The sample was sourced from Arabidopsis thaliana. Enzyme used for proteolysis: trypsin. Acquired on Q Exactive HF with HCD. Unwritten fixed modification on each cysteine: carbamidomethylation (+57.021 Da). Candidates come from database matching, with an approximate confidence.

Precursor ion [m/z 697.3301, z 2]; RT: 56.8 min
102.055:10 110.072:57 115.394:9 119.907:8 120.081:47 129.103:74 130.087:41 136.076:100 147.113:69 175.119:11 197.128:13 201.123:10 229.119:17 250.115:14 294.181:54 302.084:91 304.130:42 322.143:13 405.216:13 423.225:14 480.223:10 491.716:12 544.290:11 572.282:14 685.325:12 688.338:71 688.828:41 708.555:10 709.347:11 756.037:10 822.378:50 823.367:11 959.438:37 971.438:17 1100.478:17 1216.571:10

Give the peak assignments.
147.113 (y1); 294.181 (y2); 423.225 (y3); 685.325 (y5); 822.378 (y6); 959.438 (y7); 480.223 (y7++); 322.143 (b3); 572.282 (b5); 709.347 (b6); 971.438 (b8); 1100.478 (b9); 129.103 (y1-H2O); 130.087 (y1-NH3); 405.216 (y3-H2O); 304.130 (b3-H2O); 544.290 (a5); 102.055 (immonium E); 110.072 (immonium H); 120.081 (immonium F); 136.076 (immonium Y)

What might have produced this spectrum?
{"ASYLHHFDEFK": 0.99}

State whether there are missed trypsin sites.
Zero missed sites.

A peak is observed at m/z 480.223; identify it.
The signal at m/z 480.223 is annotated y7++: the last 7 residues (HHFDEFK), charge 2+.

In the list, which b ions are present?
b3, b5, b6, b8 and b9.

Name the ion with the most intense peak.
What appears at m/z 136.076 is immonium Y, namely the immonium ion of tyrosine.